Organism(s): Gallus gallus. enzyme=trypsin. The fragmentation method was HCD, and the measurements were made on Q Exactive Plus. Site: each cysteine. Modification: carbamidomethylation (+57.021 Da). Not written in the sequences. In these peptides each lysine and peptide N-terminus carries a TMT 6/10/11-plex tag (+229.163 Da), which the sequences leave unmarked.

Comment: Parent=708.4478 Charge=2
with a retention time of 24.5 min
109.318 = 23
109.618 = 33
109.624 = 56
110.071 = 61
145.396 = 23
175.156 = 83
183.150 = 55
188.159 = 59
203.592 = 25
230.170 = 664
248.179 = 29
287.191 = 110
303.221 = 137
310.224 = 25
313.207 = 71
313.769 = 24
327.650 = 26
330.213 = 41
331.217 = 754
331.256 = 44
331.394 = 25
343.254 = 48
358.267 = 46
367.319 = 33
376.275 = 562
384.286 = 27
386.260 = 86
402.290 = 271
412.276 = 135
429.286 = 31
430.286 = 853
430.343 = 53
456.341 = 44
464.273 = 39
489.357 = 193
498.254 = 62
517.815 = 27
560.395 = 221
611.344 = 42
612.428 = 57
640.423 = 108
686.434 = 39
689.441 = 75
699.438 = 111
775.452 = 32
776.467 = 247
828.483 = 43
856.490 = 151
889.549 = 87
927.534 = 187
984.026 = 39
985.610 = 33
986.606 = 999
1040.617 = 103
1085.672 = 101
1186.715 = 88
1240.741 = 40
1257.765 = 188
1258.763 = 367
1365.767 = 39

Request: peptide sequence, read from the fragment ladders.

The precursor ion (m/z 708.4478, charge 2+) has a neutral mass of 1414.881 Da.

The y series goes from the C-terminus, and its starting value is water plus a proton (19.018):
y1 376.275: +357.257 = K(+229.16)
y2 489.357: +113.082 = L/I
y3 560.395: +71.038 = A
y4 689.441: +129.046 = E
y5 776.467: +87.026 = S
y6 889.549: +113.082 = L/I
y7 986.606: +97.057 = P
y8 1085.672: +99.066 = V
Beyond the last y ion, up to the whole peptide (MH+): 330.22 = T with the terminal +229.16

For the b series, read from the N-terminus and start from a proton (1.007):
b1 331.217: +330.210 = T with the terminal +229.16
b2 430.286: +99.069 = V
b4 640.423: +210.137 = tentatively L/I + P, order unknown
b6 856.490: +216.067 = tentatively D + T, or E + S, order unknown
b7 927.534: +71.044 = A
b8 1040.617: +113.083 = L/I
MH+ minus water minus the last b ion: 357.26 = K(+229.16)

The spectrum matches TVPLSEAIK, whose calculated mass is 1414.880 Da. Note that the steps do not separate L from I.

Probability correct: 99%
Annotation:
ion	m/z
y7	986.606
b2	430.286
b1	331.217
cleaved tag	230.170
y1	376.275
a2	402.290
y5	776.467
y3	560.395
y2	489.357
b7	927.534
b6	856.490
a1	303.221
b2-H2O	412.276
prec-H2O++	699.438
b4	640.423
b8	1040.617
y8	1085.672
y6	889.549
y4	689.441
int(PLSEA)	498.254
a4	612.428
y1-H2O	358.267